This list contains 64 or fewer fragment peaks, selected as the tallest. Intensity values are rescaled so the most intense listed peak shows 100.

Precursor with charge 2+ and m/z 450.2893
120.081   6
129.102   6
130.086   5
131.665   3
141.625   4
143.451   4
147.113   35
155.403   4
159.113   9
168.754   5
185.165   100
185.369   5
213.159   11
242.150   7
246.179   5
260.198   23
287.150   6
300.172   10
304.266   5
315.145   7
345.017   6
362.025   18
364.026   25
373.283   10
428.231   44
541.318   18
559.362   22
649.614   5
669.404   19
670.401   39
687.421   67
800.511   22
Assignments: 147.113 -> y1, 260.198 -> y2, 373.283 -> y3, 559.362 -> y4, 687.421 -> y5, 800.511 -> y6, 213.159 -> b2, 129.102 -> y1-H2O, 130.086 -> y1-NH3, 670.401 -> y5-NH3, 185.165 -> a2, 242.150 -> int IQ, 287.150 -> int QW-CO, 300.172 -> int WL, 315.145 -> int QW, 428.231 -> int IQW, 541.318 -> int IQWL
Proposed sequence: VIQWLIK (almost certain)
PTMs: none; Chemical formula: C45H74N10O9; Calculated mass: 898.5640 Da; Precursor mass error: +0.0 ppm; Matched intensity: 78%; Cleavages seen: 6 of 6; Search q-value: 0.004; Residues the ladder does not order: none

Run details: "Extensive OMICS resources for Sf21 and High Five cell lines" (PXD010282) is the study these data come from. Species listed for the study: Spodoptera frugiperda and Trichoplusia ni. Conditions of this sample: strain: High Five; material: cells; extract: tryptic peptides, high pH reversed-phase prefractionated; method: MaxQuant Andromeda peak list, HCD FTMS. Cleavage enzyme: trypsin. Fragment peaks have been charge-reduced to 1+ wherever their charge could be determined.